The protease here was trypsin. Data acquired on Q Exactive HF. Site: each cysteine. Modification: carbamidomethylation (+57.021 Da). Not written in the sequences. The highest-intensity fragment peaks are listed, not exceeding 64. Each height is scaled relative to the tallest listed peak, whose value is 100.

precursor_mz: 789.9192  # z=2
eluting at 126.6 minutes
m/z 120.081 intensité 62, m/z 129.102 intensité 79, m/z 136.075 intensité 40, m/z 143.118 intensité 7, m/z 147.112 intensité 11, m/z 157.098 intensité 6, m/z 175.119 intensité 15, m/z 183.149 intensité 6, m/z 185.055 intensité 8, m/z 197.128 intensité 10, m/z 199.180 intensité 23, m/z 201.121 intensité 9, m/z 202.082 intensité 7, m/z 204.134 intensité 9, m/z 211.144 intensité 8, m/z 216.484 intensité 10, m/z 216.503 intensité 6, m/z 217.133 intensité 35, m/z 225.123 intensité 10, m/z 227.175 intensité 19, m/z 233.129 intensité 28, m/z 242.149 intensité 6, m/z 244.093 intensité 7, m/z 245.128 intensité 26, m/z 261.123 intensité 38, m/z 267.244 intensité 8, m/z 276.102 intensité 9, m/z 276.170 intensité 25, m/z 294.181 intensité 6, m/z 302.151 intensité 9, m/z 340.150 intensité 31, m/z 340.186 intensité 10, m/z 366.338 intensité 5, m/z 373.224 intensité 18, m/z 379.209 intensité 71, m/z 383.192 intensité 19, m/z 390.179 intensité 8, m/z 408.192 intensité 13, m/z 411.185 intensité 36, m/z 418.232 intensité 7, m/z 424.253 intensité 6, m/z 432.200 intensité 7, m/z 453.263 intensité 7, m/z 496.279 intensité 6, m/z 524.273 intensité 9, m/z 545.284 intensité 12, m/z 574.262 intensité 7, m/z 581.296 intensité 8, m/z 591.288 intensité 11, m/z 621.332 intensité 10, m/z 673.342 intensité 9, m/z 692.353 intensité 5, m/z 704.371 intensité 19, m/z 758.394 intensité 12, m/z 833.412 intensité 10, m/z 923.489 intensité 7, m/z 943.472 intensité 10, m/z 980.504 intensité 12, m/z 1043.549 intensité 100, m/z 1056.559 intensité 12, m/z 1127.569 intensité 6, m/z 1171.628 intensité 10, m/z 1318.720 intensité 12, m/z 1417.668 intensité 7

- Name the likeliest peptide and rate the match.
  YPFKPLELPDGFR 99%

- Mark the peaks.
  120.08 F immonium, 136.08 Y immonium, 175.12 y1, 183.15 internal PL-CO, 211.14 internal PL, 217.13 internal PF-CO, 233.13 a2, 245.13 internal PF, 261.12 b2, 276.17 internal FK, 340.19 internal PLE, 373.22 internal PFK, 379.21 y3, 383.19 internal LPDG, 390.18 b3-H2O, 408.19 b3, 574.26 y5-NH3, 591.29 y5, 704.37 y6, 833.41 y7, 1043.55 y9, 1318.72 y11

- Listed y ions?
  y1, y3, y5, y6, y7, y9 and y11.

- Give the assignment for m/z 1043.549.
  The m/z 1043.549 peak is y9, meaning the last 9 residues (PLELPDGFR), charge 1+.